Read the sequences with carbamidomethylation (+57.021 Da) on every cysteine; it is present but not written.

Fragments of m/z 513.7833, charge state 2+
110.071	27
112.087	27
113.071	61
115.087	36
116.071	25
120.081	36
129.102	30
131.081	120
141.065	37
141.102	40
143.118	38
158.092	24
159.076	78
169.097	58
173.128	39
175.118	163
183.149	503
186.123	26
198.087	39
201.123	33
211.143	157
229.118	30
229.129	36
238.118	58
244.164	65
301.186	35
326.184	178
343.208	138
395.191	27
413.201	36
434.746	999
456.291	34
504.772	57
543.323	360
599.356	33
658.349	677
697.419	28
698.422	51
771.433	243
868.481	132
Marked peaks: 112.087 -> imm(R-NH3); 131.081 -> a2; 141.065 -> b2-H2O; 141.102 -> int(PA-CO); 158.092 -> y1-NH3; 159.076 -> b2; 169.097 -> int(PA); 173.128 -> int(SL-CO); 175.118 -> y1; 183.149 -> int(PI-CO); 201.123 -> int(SL); 211.143 -> int(PI); 229.118 -> int(ID); 229.129 -> y2-NH3; 238.118 -> b3-H2O; 326.184 -> y3-NH3; 343.208 -> y3; 413.201 -> int(PIDS); 434.746 -> y8++; 456.291 -> y4; 504.772 -> precursor-H2O++; 543.323 -> y5; 658.349 -> y6; 771.433 -> y7; 868.481 -> y8
Call: GTPIDSLPAR - 99%
Molecular formula: C44H75N13O15 | Matched intensity: 88% | Cleavages seen: 7 of 9 | Taxon: Brugia malayi | Measured neutral mass: 1025.552 Da

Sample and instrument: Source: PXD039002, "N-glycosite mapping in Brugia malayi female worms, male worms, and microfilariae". Material from Brugia malayi was analysed. Sample conditions: material: whole worms; time: adult male; treatment: PNGase F deglycosylation in 18O water; extract: total tryptic peptides (no enrichment). Proteolysis was carried out with trypsin. Instrument for these spectra: Q Exactive.